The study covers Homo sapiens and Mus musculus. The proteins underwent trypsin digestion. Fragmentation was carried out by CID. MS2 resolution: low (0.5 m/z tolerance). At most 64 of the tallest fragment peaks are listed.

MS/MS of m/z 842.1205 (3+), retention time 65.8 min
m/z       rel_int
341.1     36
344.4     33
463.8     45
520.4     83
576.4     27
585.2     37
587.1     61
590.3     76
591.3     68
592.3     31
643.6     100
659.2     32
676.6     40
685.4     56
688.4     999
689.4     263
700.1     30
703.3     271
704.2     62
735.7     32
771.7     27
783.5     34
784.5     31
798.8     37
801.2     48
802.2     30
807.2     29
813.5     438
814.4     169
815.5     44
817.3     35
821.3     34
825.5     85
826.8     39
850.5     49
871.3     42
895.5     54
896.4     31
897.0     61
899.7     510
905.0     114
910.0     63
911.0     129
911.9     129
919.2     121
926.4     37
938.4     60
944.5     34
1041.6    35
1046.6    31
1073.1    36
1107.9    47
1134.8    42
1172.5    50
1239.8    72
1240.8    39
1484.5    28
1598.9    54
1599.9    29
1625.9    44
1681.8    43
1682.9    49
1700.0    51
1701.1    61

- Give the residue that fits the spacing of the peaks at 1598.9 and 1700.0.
  It works out to 101.1, which fits threonine (T) (residue mass 101.0).

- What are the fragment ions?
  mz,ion
520.4,y3
688.4,y5
825.5,y6
926.4,y7
463.8,y7++
1041.6,y8
1172.5,y9
643.6,y10++
1625.9,y13
813.5,y13++
911.9,y15++
590.3,b4
703.3,b5
899.7,b7
1239.8,b10
1598.9,b13
1700.0,b14
850.5,b14++
919.2,b15++
685.4,b5-H2O
1681.8,b14-H2O
1682.9,b14-NH3
689.4,y5 M+1
704.2,b5 M+1
1240.8,b10 M+1
1599.9,b13 M+1
1701.1,b14 M+1

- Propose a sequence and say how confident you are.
  1) [+229.1629]-SVSSIPVPQDIMDTHPASGK[+229.1629], probability 99%

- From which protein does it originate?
  Autophagy-related protein 16-1 (Atg16l1, Q8C0J2, Mus musculus), residues 287 to 306.

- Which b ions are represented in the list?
  b4, b5, b7, b10, b13, b14 and b15.

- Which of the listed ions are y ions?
  y3, y5, y6, y7, y8, y9, y10, y13 and y15.

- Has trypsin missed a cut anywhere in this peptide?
  Missed sites: 0.